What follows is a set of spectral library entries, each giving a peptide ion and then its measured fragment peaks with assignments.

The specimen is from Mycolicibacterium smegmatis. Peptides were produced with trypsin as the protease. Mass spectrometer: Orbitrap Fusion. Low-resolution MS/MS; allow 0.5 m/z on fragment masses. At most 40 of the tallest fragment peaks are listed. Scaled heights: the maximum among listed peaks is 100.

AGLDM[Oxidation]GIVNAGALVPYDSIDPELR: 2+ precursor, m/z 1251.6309
129.21  6 b2, 147.09  5, 175.20  13 y1, 187.14  7, 288.32  19 y2, 318.14  6, 368.23  5, 391.15  6
405.19  6, 433.21  9, 434.24  5, 440.07  6, 455.17  6, 497.27  9 y4-NH3, 502.15  6, 504.24  5 b5
514.33  100 y4, 515.28  21 y4 isotope, 516.29  7, 561.15  9 b6, 564.78  6, 582.29  5, 599.41  6, 603.31  7
610.32  6, 629.38  10 y5, 646.35  12 a7, 674.27  11 b7, 675.41  5 b7 isotope, 773.50  6 b8, 774.41  5, 829.37  17 y7
830.60  9, 887.54  6 b9, 944.37  5 y8, 1101.86  5, 1204.65  37 y10, 1205.65  22 y10 isotope, 1303.67  7 y11, 1304.58  9
Probability: 0.99